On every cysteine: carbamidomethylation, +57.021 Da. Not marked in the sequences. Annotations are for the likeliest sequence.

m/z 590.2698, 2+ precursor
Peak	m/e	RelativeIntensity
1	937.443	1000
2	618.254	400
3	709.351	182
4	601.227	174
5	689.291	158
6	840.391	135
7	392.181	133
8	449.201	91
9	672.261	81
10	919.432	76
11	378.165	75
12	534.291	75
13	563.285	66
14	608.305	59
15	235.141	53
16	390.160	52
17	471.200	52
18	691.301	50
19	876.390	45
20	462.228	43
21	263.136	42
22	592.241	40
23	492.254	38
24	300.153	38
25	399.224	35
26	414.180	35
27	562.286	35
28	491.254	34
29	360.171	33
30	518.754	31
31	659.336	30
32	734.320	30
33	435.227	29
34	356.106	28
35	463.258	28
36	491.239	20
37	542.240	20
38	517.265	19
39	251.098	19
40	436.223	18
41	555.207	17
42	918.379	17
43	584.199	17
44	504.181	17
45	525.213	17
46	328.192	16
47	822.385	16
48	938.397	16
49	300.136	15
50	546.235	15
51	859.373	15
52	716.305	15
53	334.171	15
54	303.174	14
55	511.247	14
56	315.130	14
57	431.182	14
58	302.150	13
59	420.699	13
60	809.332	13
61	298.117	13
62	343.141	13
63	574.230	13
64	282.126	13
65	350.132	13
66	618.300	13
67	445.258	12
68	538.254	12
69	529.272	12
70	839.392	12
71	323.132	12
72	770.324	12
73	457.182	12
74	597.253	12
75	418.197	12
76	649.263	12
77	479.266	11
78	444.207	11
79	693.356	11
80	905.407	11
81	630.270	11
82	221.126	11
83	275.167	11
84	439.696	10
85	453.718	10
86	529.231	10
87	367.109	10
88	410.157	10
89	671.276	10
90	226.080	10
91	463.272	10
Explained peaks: internal-APM 300.136; internal-PMN 343.141; internal-DYV 378.165; y3 390.160; b3 392.181; internal-APMN 414.180; internal-DYVA 449.201; internal-PMNQ 471.200; b4 491.254; a5 534.291; b5 562.286; y5-NH3 601.227; y5 618.254; b6 659.336; y6-H2O 671.276; y6-NH3 672.261; y6 689.291
Possible identities:
- LDYVAPMNQE (confident)
Calculated mass: 1178.5278 Da
Share of listed intensity explained: 34%
Cleavages seen: 5 of 9
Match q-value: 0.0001
Measured neutral mass: 1178.525 Da

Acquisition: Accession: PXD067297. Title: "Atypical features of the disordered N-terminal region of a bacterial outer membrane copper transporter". Source organism: Caulobacter vibrioides NA1000. Sample conditions: strain: NA1000; medium: PYE. Protein digestion was performed with trypsin. MS instrument: timsTOF Pro.